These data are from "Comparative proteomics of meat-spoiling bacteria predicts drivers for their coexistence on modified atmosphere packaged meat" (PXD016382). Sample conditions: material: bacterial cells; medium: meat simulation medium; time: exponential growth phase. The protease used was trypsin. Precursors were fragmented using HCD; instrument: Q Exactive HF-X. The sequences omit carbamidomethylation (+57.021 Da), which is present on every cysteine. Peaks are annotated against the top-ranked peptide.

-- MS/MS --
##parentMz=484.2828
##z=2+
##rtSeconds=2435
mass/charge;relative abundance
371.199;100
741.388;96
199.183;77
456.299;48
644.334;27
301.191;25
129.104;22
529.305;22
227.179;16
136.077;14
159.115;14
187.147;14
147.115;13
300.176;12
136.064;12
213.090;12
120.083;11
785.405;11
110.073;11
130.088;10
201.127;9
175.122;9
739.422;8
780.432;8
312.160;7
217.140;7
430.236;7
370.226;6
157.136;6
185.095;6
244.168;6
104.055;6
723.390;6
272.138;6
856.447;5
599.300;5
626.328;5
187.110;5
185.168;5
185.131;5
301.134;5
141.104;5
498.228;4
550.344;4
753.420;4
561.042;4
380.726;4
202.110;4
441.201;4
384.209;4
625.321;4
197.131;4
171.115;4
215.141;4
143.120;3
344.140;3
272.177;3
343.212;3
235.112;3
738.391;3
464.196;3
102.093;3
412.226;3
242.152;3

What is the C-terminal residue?
Lysine (K).

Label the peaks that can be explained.
- 147.115: y1 +K
- 244.168: y2 +P
- 301.191: y3 +G
- 430.236: y4 +E
- 529.305: y5 +V
- 644.334: y6 +D
- 741.388: y7 +P
- 371.199: y7++
- 227.179: b2 +LL
- 129.104: y1-H2O
- 130.088: y1-NH3
- 412.226: y4-H2O
- 626.328: y6-H2O
- 199.183: a2
- 185.095: int(PD-CO)
- 213.090: int(PD)
- 312.160: int(PDV)
- 441.201: int(PDVE)
- 498.228: int(PDVEG)

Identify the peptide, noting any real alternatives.
LLPDVEGPK (prob. 0.99)

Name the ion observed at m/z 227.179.
mz=227.179; ion=b2; description=the first 2 residues (LL), charge 1+

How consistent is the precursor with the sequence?
The calculated m/z equals 484.2766; accordingly, the error equals +12.9 ppm.

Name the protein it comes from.
DNA primase (dnaG, A0A2X0PY11, Brochothrix thermosphacta), residues 230 to 238.

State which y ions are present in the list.
y1, y2, y3, y4, y5, y6 and y7.